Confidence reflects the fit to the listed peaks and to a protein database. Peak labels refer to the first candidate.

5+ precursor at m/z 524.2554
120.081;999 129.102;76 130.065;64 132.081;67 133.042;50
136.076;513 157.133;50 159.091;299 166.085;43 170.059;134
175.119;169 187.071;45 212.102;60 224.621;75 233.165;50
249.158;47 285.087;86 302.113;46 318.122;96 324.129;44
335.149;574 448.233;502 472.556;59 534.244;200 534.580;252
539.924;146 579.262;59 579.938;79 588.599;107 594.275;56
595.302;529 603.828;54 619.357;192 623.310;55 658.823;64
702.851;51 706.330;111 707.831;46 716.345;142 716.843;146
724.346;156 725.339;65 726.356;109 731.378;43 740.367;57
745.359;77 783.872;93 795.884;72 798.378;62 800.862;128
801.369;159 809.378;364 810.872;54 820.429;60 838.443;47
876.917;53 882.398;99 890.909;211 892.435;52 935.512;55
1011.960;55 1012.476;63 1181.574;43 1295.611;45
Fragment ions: y(1) at 175.119, y(2) at 335.149, y(3) at 448.233, y(3)(2+) at 224.621, y(4) at 595.302, y(5) at 724.346, y(14)(2+) at 892.435, b(2) at 302.113, b(11)(2+) at 716.345, b(13)(2+) at 809.378, b(13)(3+) at 539.924, b(14)(2+) at 890.909, b(14)(3+) at 594.275, b(16)(2+) at 1011.960, y(2)-17 at 318.122, y(5)-18 at 706.330, b(11)-17(2+) at 707.831, b(13)-17(2+) at 800.862, b(14)-17(2+) at 882.398, int(GE) at 187.071, int(HGE) at 324.129, imm. F at 120.081, imm. C(cam) at 133.042, imm. Y at 136.076, imm. W at 159.091, b(11)(2+) 13C at 716.843, b(13)-17(2+) 13C at 801.369
Likeliest peptide: WDFDNRPHILHGEYIEFIC[+57.0215]R
Certainty: 0.99
Elemental formula: C120H169N33O32S | Calculated monoisotopic mass: 2616.2332 Da | Explained intensity: 67% | Bond coverage: 10 of 19 | From protein: Coagulation factor XIII B chain (F13B, P05160) | Protein positions: 598-617 | Precursor neutral mass: 2616.241 Da

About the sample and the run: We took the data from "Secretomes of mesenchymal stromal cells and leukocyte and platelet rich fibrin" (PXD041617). Sample organism: Homo sapiens. Sample conditions: material: L-PRF conditioned medium; extract: conditioned medium, 3 kDa ultrafiltration. Enzymatic digestion was performed using trypsin. Spectra from LTQ Orbitrap Elite, fragmentation method HCD.